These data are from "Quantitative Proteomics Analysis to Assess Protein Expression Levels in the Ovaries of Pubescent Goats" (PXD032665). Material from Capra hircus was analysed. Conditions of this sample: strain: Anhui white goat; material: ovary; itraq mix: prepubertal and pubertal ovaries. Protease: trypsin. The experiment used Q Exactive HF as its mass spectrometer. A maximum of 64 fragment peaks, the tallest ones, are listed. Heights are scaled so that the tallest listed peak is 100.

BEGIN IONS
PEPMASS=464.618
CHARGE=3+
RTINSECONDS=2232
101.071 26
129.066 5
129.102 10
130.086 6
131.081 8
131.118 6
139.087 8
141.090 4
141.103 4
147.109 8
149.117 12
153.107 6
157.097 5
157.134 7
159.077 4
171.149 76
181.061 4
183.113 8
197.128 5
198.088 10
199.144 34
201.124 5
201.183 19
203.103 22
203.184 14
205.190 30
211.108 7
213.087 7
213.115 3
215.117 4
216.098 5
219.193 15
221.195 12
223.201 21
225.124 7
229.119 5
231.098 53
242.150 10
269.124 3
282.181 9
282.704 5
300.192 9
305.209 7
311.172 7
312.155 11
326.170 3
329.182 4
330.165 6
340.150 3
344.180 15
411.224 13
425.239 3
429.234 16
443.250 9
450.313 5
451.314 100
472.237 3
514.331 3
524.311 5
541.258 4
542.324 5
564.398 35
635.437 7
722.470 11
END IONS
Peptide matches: {"VVTELQSALK[iTRAQ8plex]": "firm"}
Modifications: an iTRAQ 8-plex tag on K10 | Calculated mass: 1390.8338 Da | Matched intensity: 68% | Bond coverage: 8 of 9 | Source protein: Lipid-binding serum glycoprotein N-terminal domain-containing protein (A0A452FVB9) | Residues whose order the peaks leave open: none
Ions assigned: Imm-Q = 101.071, internal SA-CO = 131.081, internal SA = 159.077, a2 = 171.149, internal VT-H2O = 183.113, internal QS-H2O = 198.088, b2 = 199.144, internal VT = 201.124, internal TE-CO = 203.103, internal TE-H2O = 213.087, internal QS = 216.098, internal TE = 231.098, internal LQ = 242.150, b3-H2O = 282.181, y2^2 = 282.704, b3 = 300.192, internal LQS-H2O = 311.172, internal VTE-H2O = 312.155, internal TEL-H2O = 326.170, internal LQS = 329.182, internal VTE = 330.165, internal TEL = 344.180, b4-H2O = 411.224, b4 = 429.234, internal VTEL = 443.250, y1 = 451.314, internal TELQ = 472.237, b5-H2O = 524.311, b5 = 542.324, y2 = 564.398, y3 = 635.437, y4 = 722.470